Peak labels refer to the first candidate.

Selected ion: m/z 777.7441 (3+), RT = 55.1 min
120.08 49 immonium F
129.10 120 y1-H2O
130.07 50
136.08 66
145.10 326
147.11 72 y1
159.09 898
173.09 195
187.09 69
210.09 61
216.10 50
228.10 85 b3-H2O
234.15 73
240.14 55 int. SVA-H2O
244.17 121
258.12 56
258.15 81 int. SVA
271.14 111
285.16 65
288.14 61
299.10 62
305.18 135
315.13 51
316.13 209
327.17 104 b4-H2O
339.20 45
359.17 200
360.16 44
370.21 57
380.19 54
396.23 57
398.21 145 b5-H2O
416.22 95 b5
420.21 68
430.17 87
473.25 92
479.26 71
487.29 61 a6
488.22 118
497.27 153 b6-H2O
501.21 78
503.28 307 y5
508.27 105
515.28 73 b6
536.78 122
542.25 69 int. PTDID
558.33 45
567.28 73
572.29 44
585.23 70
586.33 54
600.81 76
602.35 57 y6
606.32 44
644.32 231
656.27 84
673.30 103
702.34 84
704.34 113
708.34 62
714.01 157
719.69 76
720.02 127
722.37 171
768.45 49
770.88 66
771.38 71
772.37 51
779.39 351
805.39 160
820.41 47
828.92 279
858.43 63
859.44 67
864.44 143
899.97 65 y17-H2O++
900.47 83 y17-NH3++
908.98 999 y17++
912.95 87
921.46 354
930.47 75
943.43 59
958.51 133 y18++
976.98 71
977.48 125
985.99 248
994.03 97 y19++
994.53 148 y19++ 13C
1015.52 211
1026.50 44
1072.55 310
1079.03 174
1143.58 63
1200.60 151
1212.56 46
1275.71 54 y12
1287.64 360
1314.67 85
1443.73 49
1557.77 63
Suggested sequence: GTSVAVPTDIDGNFNLKVPASTK
ID confidence: 0.90
Mods: none; Neutral mass: 2330.210 Da
Apparently also in the isolation window: TAWENAVNGVSGAGPITHFDASK [z=3] - 173.09 b2, 234.15 y2, 305.18 y3, 359.17 b3, 420.21 y4, 488.22 b4, 567.28 y5, 673.30 b6, 704.34 y6, 772.37 b7, 805.39 y7, 943.43 b9, 1015.52 y9, 1072.55 y10, 1143.58 y11, 1200.60 y12, 1287.64 y13, 1443.73 y15, 1557.77 y16

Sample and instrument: Sample details: organism: mouse cecal microbiota; treatment: 100% U-13C glucose labelling; medium: deoxygenated M9 medium with 0.3 g/L sodium thioglycolate; setting: anaerobic incubation. The digest was prepared with trypsin. The mass spectrometer used was Orbitrap Fusion Lumos, with HCD as the fragmentation method.